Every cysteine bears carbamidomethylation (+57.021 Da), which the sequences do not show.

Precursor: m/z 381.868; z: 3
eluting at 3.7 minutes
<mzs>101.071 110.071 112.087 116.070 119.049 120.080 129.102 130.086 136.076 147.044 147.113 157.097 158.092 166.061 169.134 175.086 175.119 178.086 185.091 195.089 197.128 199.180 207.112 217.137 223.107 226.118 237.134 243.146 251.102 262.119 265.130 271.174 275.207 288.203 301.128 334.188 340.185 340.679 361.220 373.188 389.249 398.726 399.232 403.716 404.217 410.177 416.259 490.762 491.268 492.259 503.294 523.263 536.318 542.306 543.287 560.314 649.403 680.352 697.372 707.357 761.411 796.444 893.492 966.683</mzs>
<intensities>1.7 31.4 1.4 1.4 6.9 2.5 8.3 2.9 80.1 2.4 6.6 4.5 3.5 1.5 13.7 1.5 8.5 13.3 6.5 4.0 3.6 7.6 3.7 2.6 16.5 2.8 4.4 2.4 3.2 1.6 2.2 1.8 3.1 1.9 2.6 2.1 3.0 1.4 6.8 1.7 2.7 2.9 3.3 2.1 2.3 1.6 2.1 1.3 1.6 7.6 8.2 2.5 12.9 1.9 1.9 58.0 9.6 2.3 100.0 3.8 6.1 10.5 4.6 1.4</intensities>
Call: YSPVHGSQLR
How sure: high
Alternative assignments: none found
Chemical formula: C50H78N16O15
Calculated mass: 1142.5833 Da
Matched intensity: 75%
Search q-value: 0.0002
Neutral mass: 1142.582 Da
Residues the ladder does not order: none
Fragment assignments: Imm-Q at 101.071, Imm-H at 110.071, Imm-R-NH3 at 112.087, Imm-Y at 136.076, int(SP-CO) at 157.097, y1-NH3 at 158.092, int(PV-CO) at 169.134, y1 at 175.119, int(SP) at 185.091, int(HG) at 195.089, int(PV) at 197.128, a2 at 223.107, int(VH) at 237.134, y4-H2O++ at 243.146, b2 at 251.102, y2-NH3 at 271.174, y2 at 288.203, int(PVH) at 334.188, y6-H2O++ at 340.185, y6-NH3++ at 340.679, y7++ at 398.726, y3-NH3 at 399.232, int(HGSQ) at 410.177, y3 at 416.259, y9++ at 490.762, y4 at 503.294, y5-H2O at 542.306, y5-NH3 at 543.287, y5 at 560.314, y6-NH3 at 680.352, y6 at 697.372, y7 at 796.444, y8 at 893.492

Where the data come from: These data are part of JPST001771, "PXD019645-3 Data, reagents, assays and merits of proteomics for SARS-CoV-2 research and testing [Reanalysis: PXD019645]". Sample conditions: material: cells. Proteolysis was carried out with trypsin. Recorded on Orbitrap Fusion Lumos.